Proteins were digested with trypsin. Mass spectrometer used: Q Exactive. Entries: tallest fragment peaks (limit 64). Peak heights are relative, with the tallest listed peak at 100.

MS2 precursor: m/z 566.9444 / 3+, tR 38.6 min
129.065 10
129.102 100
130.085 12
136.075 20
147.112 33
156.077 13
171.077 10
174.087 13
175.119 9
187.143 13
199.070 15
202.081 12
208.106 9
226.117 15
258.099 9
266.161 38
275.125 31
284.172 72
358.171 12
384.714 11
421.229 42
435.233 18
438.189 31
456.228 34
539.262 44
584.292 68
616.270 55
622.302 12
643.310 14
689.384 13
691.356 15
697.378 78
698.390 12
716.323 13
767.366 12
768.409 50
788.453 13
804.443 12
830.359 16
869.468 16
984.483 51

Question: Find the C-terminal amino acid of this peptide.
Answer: It is lysine (K).

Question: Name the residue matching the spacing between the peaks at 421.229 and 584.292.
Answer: The distance between the peaks is 163.063, which fits the residue mass of tyrosine (Y), 163.063.

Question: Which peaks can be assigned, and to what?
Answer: y1 +K at 147.112 | y2 +H at 284.172 | y3 +H at 421.229 | y4 +Y at 584.292 | y5 +I at 697.378 | y6 +A at 768.409 | y6²⁺ at 384.714 | y7 +T at 869.468 | y7²⁺ at 435.233 | y8 +D at 984.483 | b2 +NS at 202.081 | b6 at 616.270 | b7²⁺ +V at 358.171 | b8 +D at 830.359 | y1-H2O at 129.102 | y1-NH3 at 130.085 | y2-H2O at 266.161 | a2 at 174.087 | internal HH at 275.125 | internal YHH at 438.189 | Y immonium at 136.075

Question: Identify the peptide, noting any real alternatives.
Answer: NSKNDGVDTAIYHHK (0.99)

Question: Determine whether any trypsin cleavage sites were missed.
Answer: The number of missed sites is 1: after K3.

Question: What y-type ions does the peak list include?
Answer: y1, y2, y3, y4, y5, y6, y7 and y8.

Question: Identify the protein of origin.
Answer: Transcription elongation factor S-II (DST1, P07273), residues 133 to 147.

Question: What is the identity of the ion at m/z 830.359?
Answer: That peak, m/z 830.359, is b8: the first 8 residues (NSKNDGVD), charge 1+.